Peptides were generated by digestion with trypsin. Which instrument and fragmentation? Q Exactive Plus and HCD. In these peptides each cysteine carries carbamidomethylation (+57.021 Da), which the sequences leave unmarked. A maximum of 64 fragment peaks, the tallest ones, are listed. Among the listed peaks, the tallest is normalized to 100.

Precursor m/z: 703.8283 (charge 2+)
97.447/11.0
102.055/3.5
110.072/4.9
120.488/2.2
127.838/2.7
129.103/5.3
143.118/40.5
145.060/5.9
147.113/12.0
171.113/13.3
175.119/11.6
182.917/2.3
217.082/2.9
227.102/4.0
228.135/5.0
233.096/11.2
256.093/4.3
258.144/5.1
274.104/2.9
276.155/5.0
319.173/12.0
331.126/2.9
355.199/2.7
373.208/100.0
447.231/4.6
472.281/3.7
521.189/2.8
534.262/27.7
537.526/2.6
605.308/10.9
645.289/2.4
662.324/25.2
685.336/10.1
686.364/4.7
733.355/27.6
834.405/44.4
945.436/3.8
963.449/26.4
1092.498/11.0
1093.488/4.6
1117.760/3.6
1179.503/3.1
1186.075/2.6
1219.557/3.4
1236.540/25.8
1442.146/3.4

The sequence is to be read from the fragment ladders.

The precursor ion at m/z 703.8283 carries charge 2+, so its neutral mass is 1405.642 Da.

y ions: C-terminus first, starting mass water plus a proton (19.018):
y1 175.119: +156.101 = R
y3 319.173: +144.054 = perhaps G + S (order unknown)
y4 447.231: +128.058 = Q
y5 534.262: +87.031 = S
y6 662.324: +128.062 = Q
y7 733.355: +71.031 = A
y8 834.405: +101.050 = T
y9 963.449: +129.044 = E
y10 1092.498: +129.049 = E
y12 1236.540: +144.042 = perhaps G + S (order unknown)
Step from the last y ion to MH+: 170.11 = perhaps A + V, or G + L/I (order unknown)

Starting from a proton (1.007), the b series reads from the N-terminus:
b2 171.113: +170.106 = perhaps A + V, or G + L/I (order unknown)
b3 228.135: +57.022 = G

b 228.135 plus y 1092.498 differs from the neutral mass plus two protons by 87.02 = S

Together the steps give [gap 170.106]GSEETAQSQ[gap 144.054]R, with each open stretch written as its mass.

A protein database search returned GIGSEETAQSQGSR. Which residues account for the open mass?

170.106: GI, 170.106 by calculation
144.054: GS, 144.053 by calculation
Total: 1405.643 Da calculated, 1405.642 Da from the precursor.

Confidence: 99%
Explained peaks: y(8) (834.405), a(2) (143.118), y(5) (534.262), y(7) (733.355), y(9) (963.449), y(12) (1236.540), y(6) (662.324), b(2) (171.113), y(3) (319.173), y(1) (175.119), y(10) (1092.498), internal GS (145.060), internal IGS (258.144), b(3) (228.135), y(4) (447.231), internal GSE-H2O (256.093), y(9)-H2O (945.436), E immonium (102.055), internal SE (217.082), internal GSE (274.104), y(6)-NH3 (645.289)